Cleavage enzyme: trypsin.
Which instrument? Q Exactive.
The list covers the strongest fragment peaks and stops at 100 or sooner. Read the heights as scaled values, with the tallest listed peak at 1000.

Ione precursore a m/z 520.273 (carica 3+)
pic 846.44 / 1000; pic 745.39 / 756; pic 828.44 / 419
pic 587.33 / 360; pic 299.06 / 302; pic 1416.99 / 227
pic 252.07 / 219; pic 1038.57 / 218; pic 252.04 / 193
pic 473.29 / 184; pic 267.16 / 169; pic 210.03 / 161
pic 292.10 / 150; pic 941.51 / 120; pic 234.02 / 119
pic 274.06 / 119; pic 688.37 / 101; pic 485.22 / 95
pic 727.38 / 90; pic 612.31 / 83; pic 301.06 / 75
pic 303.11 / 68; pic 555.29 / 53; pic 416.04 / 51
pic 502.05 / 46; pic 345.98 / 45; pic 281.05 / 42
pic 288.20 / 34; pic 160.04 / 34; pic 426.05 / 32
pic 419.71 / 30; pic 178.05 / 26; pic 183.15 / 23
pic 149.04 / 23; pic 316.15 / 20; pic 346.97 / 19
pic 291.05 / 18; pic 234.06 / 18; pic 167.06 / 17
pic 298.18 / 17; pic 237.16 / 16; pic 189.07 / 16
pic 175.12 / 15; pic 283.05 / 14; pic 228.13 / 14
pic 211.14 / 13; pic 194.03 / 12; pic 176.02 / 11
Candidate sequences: {"MGNLSPLTGTNGQIR": "almost certain"}
Mods: none
Intensity explained: 60%
Backbone bonds with an ion: 9 of 14
Precursor neutral mass: 1557.797 Da
Annotated peaks:
y1: 175.12
y2: 288.20
y4: 473.29
y5: 587.33
y6: 688.37
y7: 745.39
y8: 846.44
b2: 189.07
b3: 303.11
y7-18: 727.38
y8-18: 828.44
y9-18: 941.51
y10-18: 1038.57
b5-18: 485.22
int. PL-28: 183.15
int. PL: 211.14
int. NL: 228.13
int. LSP: 298.18